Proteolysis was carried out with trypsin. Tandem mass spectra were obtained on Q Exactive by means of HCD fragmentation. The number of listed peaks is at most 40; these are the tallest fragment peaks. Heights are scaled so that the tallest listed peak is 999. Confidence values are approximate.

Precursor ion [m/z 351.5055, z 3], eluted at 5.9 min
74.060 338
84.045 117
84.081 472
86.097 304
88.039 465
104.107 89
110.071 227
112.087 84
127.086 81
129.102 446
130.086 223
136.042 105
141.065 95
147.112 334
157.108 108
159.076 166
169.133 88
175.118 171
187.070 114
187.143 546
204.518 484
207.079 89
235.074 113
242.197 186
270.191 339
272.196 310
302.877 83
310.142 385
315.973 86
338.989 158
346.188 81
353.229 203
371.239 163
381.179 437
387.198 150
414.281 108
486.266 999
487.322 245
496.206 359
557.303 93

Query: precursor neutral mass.
A neutral mass of 1051.495 Da follows from (m/z − 1.00728) × 3.

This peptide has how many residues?
9 residues.

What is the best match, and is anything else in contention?
RLTDADAM(+31.99)K
Probability: 0.90
Runners-up: nothing close

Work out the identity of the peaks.
486.266 [b4]; 84.081 [imm(K-NH3)]; 88.039 [imm(D)]; 129.102 [y1-H2O]; 381.179 [y3]; 310.142 [y2]; 496.206 [y4]; 270.191 [b2]; 74.060 [y1^2]; 147.112 [y1]; 86.097 [imm(L/I)]; 130.086 [y1-NH3]; 353.229 [b3-H2O]; 242.197 [a2]; 159.076 [internal-DA-CO]; 371.239 [b3]; 187.070 [internal-DA]; 235.074 [internal-AM(+31.99)]; 557.303 [b5]; 207.079 [internal-AM(+31.99)-CO]; 112.087 [imm(R-NH3)]; 127.086 [b2-NH3^2]

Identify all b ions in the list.
b2, b3, b4 and b5.

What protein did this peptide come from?
ATP synthase F(1) complex subunit alpha, mitochondrial (Atp5f1a, Q03265), residues 262 to 270.

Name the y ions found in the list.
y1, y2, y3 and y4.

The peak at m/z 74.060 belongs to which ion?
The peak at m/z 74.060 comes from y1^2, that is, the last residue (K), charge 2+.